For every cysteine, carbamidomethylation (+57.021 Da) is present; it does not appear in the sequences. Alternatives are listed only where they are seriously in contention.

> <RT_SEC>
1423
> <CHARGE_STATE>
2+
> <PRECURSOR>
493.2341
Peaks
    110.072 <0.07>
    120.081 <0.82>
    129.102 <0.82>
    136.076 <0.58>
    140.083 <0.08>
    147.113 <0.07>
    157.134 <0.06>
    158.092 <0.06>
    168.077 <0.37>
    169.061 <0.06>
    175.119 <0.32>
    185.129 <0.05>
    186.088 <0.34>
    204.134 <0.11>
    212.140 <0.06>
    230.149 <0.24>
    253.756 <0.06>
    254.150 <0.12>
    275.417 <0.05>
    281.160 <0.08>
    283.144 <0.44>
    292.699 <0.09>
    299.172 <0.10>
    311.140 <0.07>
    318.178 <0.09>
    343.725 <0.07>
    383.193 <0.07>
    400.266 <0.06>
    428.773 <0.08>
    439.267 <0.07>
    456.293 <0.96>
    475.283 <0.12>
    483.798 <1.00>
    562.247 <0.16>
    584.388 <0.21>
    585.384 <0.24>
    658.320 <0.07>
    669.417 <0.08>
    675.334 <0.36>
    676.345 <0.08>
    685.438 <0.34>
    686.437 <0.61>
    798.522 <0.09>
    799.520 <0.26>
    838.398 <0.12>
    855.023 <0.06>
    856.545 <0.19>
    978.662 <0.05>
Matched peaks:
y_1 +K	147.11
y_2 +G	204.13
y_3 +N	318.18
y_5 +DE	562.25
y_6 +L	675.33
y_7 +Y	838.40
b_2 +FY	311.14
y_1-H2O	129.10
a_2	283.14
immonium F	120.08
immonium Y	136.08
Interpretation: FYLDENGK
Estimated confidence: 0.99
Calculated mass: 984.4553 Da
Precursor error: -1.6 ppm
Matched intensity: 35%
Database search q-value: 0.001
Neutral mass: 984.454 Da
Order not fixed by the main ion series: D4-E5

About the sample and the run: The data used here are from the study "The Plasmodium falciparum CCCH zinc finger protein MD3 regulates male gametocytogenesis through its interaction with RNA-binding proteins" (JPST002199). Sample conditions: organism: Plasmodium falciparum. Peptides were produced with trypsin as the protease. Precursor fragmentation: HCD.